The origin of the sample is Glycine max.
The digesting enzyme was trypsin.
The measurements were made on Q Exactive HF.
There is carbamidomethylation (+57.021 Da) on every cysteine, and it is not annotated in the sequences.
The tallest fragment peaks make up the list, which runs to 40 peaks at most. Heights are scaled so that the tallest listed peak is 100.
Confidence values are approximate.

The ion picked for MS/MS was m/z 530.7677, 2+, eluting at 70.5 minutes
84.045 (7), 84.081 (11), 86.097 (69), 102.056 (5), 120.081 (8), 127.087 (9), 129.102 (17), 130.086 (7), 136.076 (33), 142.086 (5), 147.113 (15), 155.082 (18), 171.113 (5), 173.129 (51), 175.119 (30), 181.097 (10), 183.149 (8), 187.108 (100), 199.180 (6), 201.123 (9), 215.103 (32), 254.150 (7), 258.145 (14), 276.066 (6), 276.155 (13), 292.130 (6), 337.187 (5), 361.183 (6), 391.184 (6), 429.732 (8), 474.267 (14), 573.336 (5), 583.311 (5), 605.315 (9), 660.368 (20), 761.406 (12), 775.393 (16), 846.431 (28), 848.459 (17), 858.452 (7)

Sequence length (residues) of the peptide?
The peptide has 10 residues.

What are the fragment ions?
- 86.097: imm(L/I)
- 171.113: internal-VA
- 175.119: y1
- 187.108: a2
- 215.103: b2
- 258.145: a3
- 361.183: y3
- 474.267: y4
- 573.336: y5
- 660.368: y6
- 775.393: y7
- 846.431: y8

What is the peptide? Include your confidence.
DVADSVLADR
Match probability: 99%
Other candidates: none found
Likely co-fragmented peptide: SLPGVTIDEK (2+), giving y1 147.113, b2 201.123, y2 276.155, y3 391.184, y5 605.315, y7 761.406, y8 858.452